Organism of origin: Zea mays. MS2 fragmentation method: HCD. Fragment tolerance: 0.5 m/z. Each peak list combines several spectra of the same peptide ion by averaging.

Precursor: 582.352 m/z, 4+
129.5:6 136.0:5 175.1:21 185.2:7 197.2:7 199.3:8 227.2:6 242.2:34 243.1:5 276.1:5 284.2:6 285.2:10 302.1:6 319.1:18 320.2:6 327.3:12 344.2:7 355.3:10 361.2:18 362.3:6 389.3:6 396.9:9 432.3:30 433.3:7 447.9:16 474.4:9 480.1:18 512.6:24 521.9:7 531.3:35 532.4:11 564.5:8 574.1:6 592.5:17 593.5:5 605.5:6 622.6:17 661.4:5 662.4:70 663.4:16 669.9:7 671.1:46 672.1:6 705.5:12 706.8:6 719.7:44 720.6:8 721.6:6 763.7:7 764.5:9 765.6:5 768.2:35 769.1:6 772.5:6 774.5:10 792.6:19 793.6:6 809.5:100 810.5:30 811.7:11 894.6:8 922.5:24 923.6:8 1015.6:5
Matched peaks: 175.1 is y1 | 361.2 is y6^2 | 574.1 is y11^2 | 622.6 is y12^2 | 671.1 is y13^2 | 447.9 is y13^3 | 719.7 is y14^2 | 512.6 is y15^3 | 285.2 is b3 | 592.5 is b6 | 705.5 is b7 | 564.5 is a6 | 764.5 is a8 | 396.9 is b8^2 or y7^2 | 768.2 is y15^2 or b16^2 | 774.5 is b8-H2O or y7-H2O | 792.6 is y7 or b8 | 593.5 is b6 M+1
Match: GARPPLLSPPPPIGALAPPPVRR (firm)
Modifications: none
Formula: C108H180N32O25
Backbone bonds with an ion: 10 of 22
Order not shown by the fragments: G1-R3, P4-L6, I13-A17, P18-R22